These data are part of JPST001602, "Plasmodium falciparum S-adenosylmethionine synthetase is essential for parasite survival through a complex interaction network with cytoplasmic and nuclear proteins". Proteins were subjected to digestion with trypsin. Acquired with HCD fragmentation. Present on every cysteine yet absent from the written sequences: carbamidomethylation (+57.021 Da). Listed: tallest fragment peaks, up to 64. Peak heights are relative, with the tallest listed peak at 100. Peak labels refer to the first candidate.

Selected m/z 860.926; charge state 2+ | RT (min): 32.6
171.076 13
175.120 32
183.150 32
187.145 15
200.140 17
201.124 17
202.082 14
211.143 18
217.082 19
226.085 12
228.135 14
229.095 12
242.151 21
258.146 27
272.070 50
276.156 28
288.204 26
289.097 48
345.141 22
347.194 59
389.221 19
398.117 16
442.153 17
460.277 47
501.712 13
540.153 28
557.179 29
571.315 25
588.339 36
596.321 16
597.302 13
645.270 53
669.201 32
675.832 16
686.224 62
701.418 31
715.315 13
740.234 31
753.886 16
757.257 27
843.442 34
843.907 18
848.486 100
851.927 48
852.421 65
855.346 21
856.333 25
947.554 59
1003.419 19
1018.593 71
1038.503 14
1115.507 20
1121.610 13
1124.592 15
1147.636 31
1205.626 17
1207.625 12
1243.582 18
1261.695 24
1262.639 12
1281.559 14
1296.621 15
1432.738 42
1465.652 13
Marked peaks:
229.095,internal NN
242.151,internal LQ
258.146,y2-18
272.070,b2-17
276.156,y2
289.097,b2
347.194,y3
389.221,internal FLQ
442.153,b4-18
460.277,y4
557.179,b5-17
571.315,y5-17
588.339,y5
686.224,b6-17
701.418,y6
757.257,b7-17
848.486,y7
851.927,precursor-18^2
852.421,precursor-17^2
855.346,b8-18
856.333,b8-17
947.554,y8
1018.593,y9
1115.507,b10-18
1147.636,y10
1261.695,y11
1432.738,y13
Best candidate: QCGNNEAVFLQLAEK
Assignment confidence: confident
Elemental formula: C73H117N21O25S
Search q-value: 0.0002
Residues the ladder does not order: Q1-C2, G3-N4, E14-K15